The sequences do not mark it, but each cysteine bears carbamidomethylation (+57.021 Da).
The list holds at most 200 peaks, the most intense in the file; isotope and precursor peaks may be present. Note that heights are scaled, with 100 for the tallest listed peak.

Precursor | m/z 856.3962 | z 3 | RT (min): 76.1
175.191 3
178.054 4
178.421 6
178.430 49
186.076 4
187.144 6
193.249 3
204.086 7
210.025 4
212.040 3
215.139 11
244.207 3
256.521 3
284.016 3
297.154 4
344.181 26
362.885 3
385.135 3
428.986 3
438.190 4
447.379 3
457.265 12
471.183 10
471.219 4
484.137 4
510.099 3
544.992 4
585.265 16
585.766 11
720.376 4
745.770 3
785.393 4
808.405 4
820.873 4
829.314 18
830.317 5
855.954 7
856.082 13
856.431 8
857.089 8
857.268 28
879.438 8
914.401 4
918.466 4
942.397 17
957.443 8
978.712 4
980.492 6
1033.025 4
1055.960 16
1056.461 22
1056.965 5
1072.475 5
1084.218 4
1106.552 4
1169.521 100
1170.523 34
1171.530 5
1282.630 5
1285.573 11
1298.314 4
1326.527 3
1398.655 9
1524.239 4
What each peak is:
785.393,y6
957.443,y8 +GD
1072.475,y9 +D
1169.521,y10 +P
585.265,y10²⁺
820.873,y14²⁺
1055.960,y19²⁺
215.139,b2 +TL
344.181,b3 +E
457.265,b4 +I
1285.573,b12
1398.655,b13 +I
187.144,a2
385.135,internal-PDGD
471.183,internal-PGNSD
585.766,y10²⁺+i
1056.461,y19²⁺+i
1056.965,y19²⁺+2i
1170.523,y10+i
1171.530,y10+2i
Peptide call: TLEIPGNSDPNM(+15.99)IPDGDFNSYVR
Confidence: 90%
Elemental formula: C110H167N29O40S
Explained intensity: 52%

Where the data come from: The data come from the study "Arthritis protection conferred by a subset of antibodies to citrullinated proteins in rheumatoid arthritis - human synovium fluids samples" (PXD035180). Species sampled: Homo sapiens. Sample conditions: material: synovial fluid, immunoprecipitated; clinical group: rheumatoid arthritis. The proteins underwent trypsin digestion. These are HCD spectra acquired on Orbitrap Fusion Lumos.